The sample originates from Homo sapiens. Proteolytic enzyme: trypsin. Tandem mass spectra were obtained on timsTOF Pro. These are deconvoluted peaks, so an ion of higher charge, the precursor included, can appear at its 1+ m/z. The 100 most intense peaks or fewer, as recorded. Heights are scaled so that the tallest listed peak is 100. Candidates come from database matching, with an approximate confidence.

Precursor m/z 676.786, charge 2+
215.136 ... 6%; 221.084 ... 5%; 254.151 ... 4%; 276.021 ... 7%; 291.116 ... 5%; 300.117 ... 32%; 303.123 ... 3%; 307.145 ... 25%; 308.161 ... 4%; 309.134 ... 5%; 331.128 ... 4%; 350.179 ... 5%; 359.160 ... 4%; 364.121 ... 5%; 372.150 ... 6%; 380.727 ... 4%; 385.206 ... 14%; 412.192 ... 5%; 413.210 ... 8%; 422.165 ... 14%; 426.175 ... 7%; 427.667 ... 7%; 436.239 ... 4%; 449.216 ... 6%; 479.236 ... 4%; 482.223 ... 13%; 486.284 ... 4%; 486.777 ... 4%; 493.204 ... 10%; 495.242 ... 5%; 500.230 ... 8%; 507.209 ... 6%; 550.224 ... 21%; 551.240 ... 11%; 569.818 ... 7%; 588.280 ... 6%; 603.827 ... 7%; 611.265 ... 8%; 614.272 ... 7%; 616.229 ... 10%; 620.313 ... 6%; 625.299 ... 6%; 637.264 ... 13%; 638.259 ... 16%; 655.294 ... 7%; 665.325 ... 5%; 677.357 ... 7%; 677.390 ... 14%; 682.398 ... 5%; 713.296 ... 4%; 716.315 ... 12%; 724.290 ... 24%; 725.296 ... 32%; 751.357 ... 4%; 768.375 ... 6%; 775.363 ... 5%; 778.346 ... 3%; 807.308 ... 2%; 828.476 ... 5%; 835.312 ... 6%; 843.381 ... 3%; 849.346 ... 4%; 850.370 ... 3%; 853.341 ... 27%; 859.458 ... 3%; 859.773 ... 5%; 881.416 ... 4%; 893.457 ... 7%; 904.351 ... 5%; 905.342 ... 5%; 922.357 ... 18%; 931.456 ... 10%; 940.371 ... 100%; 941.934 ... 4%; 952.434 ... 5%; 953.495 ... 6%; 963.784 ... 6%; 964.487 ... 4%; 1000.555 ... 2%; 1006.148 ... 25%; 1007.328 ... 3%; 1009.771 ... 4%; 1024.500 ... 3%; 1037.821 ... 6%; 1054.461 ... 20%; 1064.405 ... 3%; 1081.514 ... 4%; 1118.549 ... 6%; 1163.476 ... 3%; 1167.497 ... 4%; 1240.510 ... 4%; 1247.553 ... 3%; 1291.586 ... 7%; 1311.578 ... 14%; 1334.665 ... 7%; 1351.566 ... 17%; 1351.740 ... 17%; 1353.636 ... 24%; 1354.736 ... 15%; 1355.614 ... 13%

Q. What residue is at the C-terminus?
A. It is lysine (K).

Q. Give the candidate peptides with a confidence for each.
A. [+42.0106]-AADISESSGADC[+57.0215]K
How sure: 99%

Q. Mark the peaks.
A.
* 307.145 = y2
* 422.165 = y3
* 493.204 = y4
* 550.224 = y5
* 637.264 = y6
* 724.290 = y7
* 853.341 = y8
* 940.371 = y9
* 300.117 = b3
* 413.210 = b4
* 500.230 = b5
* 716.315 = b7
* 835.312 = y8-18
* 922.357 = y9-18
* 482.223 = b5-18
* 611.265 = b6-18
* 385.206 = a4

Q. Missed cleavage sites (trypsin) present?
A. No, none.